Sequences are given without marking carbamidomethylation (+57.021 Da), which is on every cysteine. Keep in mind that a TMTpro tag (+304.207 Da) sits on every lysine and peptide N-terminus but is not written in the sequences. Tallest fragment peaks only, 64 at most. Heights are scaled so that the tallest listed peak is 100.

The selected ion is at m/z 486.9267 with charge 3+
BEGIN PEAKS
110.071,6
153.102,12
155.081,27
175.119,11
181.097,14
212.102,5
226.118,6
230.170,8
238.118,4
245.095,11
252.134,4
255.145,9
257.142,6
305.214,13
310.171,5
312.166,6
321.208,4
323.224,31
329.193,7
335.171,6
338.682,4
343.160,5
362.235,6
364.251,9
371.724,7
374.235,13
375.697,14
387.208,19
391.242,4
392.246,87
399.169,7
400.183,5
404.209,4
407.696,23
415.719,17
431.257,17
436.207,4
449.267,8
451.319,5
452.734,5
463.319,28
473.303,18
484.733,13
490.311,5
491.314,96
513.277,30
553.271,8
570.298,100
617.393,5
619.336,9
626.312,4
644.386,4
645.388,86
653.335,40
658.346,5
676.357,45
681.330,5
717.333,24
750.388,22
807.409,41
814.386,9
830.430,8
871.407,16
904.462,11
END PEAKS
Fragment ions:
y(6)	570.298
b(2)	491.314
b(1)	392.246
b(4)	645.388
y(9)-CH4SO	807.409
y(7)-CH4SO	653.335
y(5)	513.277
a(2)	463.319
internal PG	155.081
y(7)	717.333
y(8)(2+)	407.696
y(8)-CH4SO	750.388
b(2)-H2O	473.303
y(9)	871.407
y(8)-CH4SO(2+)	375.697
tag ion	305.214
y(10)(2+)	484.733
internal PM[+15.9949]	245.095
y(1)	175.119
y(10)-CH4SO	904.462
a(1)	364.251
y(2)-NH3	255.145
y(8)	814.386
y(6)-NH3	553.271
y(3)	329.193
internal PGPM[+15.9949]	399.169
y(5)(2+)	257.142
y(3)-NH3	312.166
a(4)	617.393
y(10)-CH4SO(2+)	452.734
y(9)(2+)	436.207
y(9)-CH4SO(2+)	404.209
internal PGP	252.134
Possible peptides:
1) SVPGPM[+15.9949]GPSGPR	0.98
PTMs: oxidation on M6
Chemical formula: C56[13C]7H104N16[15N]2O19S
Precursor error: -2.6 ppm
Explained intensity: 73%
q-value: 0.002
From protein: Collagen alpha-1(I) chain (COL1A1, P02452)
Protein positions: 176-187
Residues the ladder does not order: P8-S9, G10-P11

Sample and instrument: Origin (species): Homo sapiens. For digestion, trypsin was used. MS2 spectra: HCD, acquired on Orbitrap Exploris 480.